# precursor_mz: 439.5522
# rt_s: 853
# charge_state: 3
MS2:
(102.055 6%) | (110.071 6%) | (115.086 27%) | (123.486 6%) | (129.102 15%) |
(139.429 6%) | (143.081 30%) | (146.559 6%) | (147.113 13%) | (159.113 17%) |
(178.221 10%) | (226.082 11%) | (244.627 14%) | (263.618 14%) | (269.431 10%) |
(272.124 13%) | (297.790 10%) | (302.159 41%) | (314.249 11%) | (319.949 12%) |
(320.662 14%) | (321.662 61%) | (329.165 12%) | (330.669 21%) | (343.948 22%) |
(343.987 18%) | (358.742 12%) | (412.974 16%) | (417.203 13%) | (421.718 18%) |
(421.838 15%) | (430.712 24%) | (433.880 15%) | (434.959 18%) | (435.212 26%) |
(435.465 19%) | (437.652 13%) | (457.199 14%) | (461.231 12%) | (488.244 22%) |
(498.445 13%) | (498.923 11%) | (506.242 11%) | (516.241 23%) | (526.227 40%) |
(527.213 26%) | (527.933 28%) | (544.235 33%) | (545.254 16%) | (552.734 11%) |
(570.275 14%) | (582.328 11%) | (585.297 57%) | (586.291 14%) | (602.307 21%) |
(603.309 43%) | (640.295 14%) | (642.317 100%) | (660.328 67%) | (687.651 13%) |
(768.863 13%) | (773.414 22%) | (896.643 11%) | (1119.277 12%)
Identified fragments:
102.055  imm(E)
115.086  a2
129.102  y1-18
143.081  b2
147.113  y1
244.627  y5-18(2+)
272.124  b3
302.159  y6(2+)
321.662  y7-18(2+)
330.669  y7(2+)
421.718  y9-18(2+)
433.880  precursor-17(3+)
457.199  b5
488.244  y5-18
516.241  a6
526.227  b6-18
527.213  b6-17
544.235  b6
585.297  y6-18
603.309  y6
640.295  b7-17
642.317  y7-18
660.328  y7
773.414  y8
Proposed peptide: AAENASLGPTNGSK (confidence 99%)
Formula: C53H89N17O22; Theoretical neutral mass: 1315.6368 Da; Error: -1.5 ppm; Share of listed intensity explained: 57%; Bonds covered: 7 of 13; Measured neutral mass: 1315.635 Da

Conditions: The sample: run type: standard. Fragmented using HCD. The sample consists of synthetic peptides.